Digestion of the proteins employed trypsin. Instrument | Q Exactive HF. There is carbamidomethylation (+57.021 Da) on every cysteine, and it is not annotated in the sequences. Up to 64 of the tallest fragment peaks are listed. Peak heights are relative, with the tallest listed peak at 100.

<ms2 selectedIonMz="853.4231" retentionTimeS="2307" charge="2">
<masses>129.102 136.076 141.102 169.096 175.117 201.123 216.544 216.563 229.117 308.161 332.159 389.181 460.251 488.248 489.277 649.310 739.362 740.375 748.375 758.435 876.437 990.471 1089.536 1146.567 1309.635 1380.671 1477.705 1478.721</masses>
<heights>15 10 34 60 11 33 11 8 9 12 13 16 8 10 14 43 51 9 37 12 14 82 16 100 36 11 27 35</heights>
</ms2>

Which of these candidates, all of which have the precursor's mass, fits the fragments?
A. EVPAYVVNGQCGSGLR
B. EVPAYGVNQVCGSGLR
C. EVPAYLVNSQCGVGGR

B fits best.

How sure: 0.99
Ions assigned:
y11+	1146.567
y9+	990.471
internal PA	169.096
y14++	739.362
y6+	649.310
y7+	748.375
y12+	1309.635
internal PA-CO	141.102
a2+	201.123
y14+	1477.705
y10+	1089.536
internal PAYG	389.181
y5+	489.277
y8+	876.437
internal PAY	332.159
b3-H2O+	308.161
y1+	175.117
y13+	1380.671
Imm-Y	136.076
internal PAYGV	488.248
b2+	229.117